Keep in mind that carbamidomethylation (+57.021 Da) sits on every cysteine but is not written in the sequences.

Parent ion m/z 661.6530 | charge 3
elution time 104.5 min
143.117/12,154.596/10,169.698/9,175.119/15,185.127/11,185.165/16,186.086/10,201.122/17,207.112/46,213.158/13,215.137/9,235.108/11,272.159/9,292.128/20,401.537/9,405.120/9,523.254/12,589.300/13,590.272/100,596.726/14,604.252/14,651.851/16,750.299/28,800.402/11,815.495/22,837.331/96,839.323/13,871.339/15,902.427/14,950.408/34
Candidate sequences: {"SFGLASNAATLISCPTCGR": "probable"}
Mods: only the fixed ones; Monoisotopic mass: 1981.9350 Da; Backbone bonds with an ion: 7 of 18; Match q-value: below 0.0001
Peak identities: [(175.12, "y1"), (590.27, "y5"), (750.30, "y6"), (837.33, "y7"), (950.41, "y8"), (235.11, "b2"), (292.13, "b3"), (523.25, "y9-H2O²⁺"), (902.43, "b10-H2O"), (207.11, "a2"), (185.13, "int LA"), (186.09, "int NA"), (201.12, "int IS"), (215.14, "int TL"), (272.16, "int LAS")]

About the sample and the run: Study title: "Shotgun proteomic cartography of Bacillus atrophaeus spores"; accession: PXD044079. The material is from Bacillus atrophaeus ATCC 9372. Sample conditions: strain: ATCC 9372; material: spores; extract: SDS-PAGE single band, trypsin digest. Digest: trypsin. Acquired on Q Exactive HF.